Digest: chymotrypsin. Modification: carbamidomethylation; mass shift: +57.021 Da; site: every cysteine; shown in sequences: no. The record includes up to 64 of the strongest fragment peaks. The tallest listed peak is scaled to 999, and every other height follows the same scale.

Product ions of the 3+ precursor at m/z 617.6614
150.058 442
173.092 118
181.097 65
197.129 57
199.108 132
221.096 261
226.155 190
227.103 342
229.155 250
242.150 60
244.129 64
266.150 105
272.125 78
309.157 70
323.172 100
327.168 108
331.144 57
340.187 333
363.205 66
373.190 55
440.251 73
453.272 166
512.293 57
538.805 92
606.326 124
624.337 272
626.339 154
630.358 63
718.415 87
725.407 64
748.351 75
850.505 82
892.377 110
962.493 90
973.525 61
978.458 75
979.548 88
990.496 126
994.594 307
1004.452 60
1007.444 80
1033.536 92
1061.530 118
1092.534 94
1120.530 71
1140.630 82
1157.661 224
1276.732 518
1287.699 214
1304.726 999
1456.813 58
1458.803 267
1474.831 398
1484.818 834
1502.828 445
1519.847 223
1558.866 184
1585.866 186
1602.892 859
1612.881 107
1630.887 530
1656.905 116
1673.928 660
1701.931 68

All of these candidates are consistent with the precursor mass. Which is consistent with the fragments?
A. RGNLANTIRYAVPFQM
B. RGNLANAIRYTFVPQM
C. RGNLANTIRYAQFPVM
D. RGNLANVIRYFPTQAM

Which one? D, RGNLANVIRYFPTQAM.

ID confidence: 99%
Ions assigned:
  150.06 y1 +M
  221.10 y2 +A
  512.29 b5
  626.34 b6 +N
  725.41 b7 +V
  363.21 b7 2+
  994.59 b9 +IR
  1157.66 b10 +Y
  1304.73 b11 +F
  1502.83 b13 +PT
  1630.89 b14 +Q
  1701.93 b15 +A
  331.14 y3-H2O
  1140.63 b10-NH3
  1287.70 b11-NH3
  1484.82 b13-H2O
  1612.88 b14-H2O
  1276.73 a11
  1474.83 a13
  1602.89 a14
  1673.93 a15
  309.16 internal PTQ-H2O
  327.17 internal PTQ